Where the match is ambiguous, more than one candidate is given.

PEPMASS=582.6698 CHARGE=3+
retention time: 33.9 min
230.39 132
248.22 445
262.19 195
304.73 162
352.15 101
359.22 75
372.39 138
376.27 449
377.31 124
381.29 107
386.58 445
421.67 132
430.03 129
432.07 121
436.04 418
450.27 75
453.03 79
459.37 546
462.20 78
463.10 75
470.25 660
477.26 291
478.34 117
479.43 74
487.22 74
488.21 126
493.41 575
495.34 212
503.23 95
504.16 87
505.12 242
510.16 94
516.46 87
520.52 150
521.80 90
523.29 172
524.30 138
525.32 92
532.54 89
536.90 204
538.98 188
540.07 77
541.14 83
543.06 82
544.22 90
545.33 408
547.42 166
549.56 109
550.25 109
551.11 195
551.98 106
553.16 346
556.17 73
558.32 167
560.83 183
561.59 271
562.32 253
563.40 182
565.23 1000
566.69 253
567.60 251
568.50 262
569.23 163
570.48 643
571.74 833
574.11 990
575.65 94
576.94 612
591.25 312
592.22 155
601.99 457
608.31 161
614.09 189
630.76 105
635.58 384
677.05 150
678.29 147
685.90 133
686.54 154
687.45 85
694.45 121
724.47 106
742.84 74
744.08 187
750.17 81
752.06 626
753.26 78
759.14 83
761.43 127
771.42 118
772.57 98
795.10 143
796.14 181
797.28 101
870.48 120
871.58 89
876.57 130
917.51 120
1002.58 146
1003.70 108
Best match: [TMT6plex]-QHLYVDK[Acetyl]NTK[TMT6plex]
P(correct): 99%
Molecular formula: C73[13C]8H130N18[15N]2O22; Calculated mass: 1744.9878 Da; Precursor mass error: -0.1 ppm; Explained intensity: 25%; Source protein: Succinate--CoA ligase [ADP/GDP-forming] subunit alpha, mitochondrial (SUCLG1, P53597); Location: 48-57; Species: Homo sapiens; Neutral mass: 1744.988 Da
Interpreted peaks: 248.22 b2++, 304.73 b3++, 359.22 y1-NH3, 376.27 y1, 377.31 y1 M+1, 436.04 b5++, 477.26 y2, 478.34 y2 M+1, 488.21 y6++, 493.41 b6++, 495.34 b2, 576.94 parent-H2O+++, 591.25 y3, 592.22 y3 M+1, 608.31 b3, 635.58 b8++, 685.90 b9++ or y9-H2O++, 761.43 y4, 771.42 b4, 870.48 b5, 876.57 y5

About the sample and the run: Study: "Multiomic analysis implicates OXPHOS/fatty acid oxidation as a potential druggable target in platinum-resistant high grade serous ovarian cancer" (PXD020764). Source species: Homo sapiens. Experimental condition: material: cells; health: high grade serous ovarian cancer; extract: acetyl-lysine peptide enrichment (acetylome); multiplexed conditions: cell line pairs (platinum-sensitive and resistant), carboplatin 8 h, 24 h or vehicle, plus bridge channel. Enzymatic digestion was performed using trypsin. Spectra were acquired by CID fragmentation; the instrument was Orbitrap Fusion. Fragment masses are of low resolution, good to about 0.5 m/z.